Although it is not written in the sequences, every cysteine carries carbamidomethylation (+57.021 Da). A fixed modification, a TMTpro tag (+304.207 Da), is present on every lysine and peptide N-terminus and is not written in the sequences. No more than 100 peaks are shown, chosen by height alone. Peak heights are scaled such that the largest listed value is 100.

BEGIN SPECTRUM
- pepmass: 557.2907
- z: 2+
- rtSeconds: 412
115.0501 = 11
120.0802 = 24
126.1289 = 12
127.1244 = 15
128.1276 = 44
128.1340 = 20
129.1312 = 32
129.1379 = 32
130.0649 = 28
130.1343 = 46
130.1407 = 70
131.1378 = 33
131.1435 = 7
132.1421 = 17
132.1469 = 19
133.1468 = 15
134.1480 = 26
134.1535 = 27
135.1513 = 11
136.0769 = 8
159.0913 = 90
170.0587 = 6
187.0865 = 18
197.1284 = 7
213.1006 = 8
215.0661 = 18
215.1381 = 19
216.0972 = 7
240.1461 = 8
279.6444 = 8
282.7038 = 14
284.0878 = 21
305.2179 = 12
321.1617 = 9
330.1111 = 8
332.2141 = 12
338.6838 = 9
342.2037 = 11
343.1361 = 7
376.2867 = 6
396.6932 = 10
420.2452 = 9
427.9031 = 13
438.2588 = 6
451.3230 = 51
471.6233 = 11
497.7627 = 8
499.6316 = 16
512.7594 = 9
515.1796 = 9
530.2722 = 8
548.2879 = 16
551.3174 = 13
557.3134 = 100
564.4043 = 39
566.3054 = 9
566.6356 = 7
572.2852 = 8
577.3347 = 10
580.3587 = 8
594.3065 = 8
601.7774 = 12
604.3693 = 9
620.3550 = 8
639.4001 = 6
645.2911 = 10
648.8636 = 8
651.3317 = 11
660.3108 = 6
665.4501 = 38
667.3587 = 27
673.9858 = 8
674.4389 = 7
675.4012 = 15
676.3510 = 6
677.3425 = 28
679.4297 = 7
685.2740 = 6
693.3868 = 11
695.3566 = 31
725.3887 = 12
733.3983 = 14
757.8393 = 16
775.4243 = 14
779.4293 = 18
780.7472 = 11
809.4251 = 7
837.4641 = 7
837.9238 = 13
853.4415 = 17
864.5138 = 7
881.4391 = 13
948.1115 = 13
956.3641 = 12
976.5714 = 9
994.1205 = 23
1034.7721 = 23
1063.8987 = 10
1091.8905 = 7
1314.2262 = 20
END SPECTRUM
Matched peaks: no assignments
Rank 1: unassigned
Precursor neutral mass: 1112.567 Da

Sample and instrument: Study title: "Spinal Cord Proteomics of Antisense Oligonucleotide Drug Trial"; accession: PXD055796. The sample was obtained from Homo sapiens. Protein digestion was performed with trypsin. Precursors were fragmented using HCD; instrument: Orbitrap Astral.